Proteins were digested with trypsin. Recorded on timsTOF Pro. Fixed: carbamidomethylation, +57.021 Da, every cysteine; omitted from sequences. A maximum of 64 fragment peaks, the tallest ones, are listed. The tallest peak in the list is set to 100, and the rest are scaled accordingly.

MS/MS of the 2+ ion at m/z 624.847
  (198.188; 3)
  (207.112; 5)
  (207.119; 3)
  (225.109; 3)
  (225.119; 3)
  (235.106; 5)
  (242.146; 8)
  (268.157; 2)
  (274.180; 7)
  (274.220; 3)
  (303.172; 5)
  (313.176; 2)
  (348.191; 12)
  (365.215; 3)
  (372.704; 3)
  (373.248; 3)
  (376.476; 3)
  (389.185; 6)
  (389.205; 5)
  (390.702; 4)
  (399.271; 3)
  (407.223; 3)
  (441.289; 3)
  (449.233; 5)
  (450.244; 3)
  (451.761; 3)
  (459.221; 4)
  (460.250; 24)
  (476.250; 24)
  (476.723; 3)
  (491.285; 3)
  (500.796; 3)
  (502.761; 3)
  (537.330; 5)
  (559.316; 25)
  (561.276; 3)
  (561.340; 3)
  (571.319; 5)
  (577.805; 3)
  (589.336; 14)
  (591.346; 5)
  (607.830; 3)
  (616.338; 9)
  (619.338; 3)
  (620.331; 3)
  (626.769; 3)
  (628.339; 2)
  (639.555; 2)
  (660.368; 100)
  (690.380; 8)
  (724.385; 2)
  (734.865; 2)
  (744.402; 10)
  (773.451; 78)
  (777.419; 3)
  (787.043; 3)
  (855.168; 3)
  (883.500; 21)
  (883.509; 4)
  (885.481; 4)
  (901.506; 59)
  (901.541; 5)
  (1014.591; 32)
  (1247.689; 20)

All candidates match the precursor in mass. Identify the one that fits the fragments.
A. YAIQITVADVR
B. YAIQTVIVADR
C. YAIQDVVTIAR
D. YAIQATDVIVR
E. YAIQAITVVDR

The answer is YAIQITVADVR, option A. Per candidate, the matched b and y ions number 11 for A, 7 for B, 6 for C, 6 for D and 8 for E.

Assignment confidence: very high, 99%
Annotation: 460.250 y4; 559.316 y5; 660.368 y6; 773.451 y7; 901.506 y8; 1014.591 y9; 235.106 b2; 348.191 b3; 476.250 b4; 589.336 b5; 690.380 b6; 883.500 y8-H2O; 459.221 b4-NH3; 571.319 b5-H2O; 207.112 a2; 561.340 a5; 616.338 p-NH3^2